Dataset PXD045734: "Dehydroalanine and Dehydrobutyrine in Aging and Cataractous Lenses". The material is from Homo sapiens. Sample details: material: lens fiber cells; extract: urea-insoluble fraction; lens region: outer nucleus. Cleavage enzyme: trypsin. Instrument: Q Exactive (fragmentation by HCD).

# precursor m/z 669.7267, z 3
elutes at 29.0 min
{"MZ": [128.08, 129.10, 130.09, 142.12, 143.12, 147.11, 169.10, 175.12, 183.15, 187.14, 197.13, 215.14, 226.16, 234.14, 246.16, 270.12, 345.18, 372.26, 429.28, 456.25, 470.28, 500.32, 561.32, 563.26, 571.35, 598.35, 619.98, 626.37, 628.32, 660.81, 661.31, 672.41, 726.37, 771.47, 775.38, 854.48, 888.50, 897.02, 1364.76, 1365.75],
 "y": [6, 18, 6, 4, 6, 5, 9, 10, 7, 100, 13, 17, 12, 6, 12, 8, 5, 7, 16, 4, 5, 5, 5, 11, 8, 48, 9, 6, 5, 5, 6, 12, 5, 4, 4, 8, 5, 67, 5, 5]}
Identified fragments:
147.11,y1 +K
429.28,y3 +PK[+57.0215]
500.32,y4 +A
571.35,y5 +A
672.41,y6 +T
771.47,y7 +V
470.28,y9++ +PA
897.02,y16++
598.35,y16+++
215.14,b2 +TI
129.10,y1-H2O
130.09,y1-NH3
888.50,y16-NH3++
197.13,b2-H2O
187.14,a2
169.10,int. PA
226.16,int. KP
Top candidate: TIPITREEKPAVTAAPK[+57.0215]K - about even, 40%
Measured neutral mass: 2006.158 Da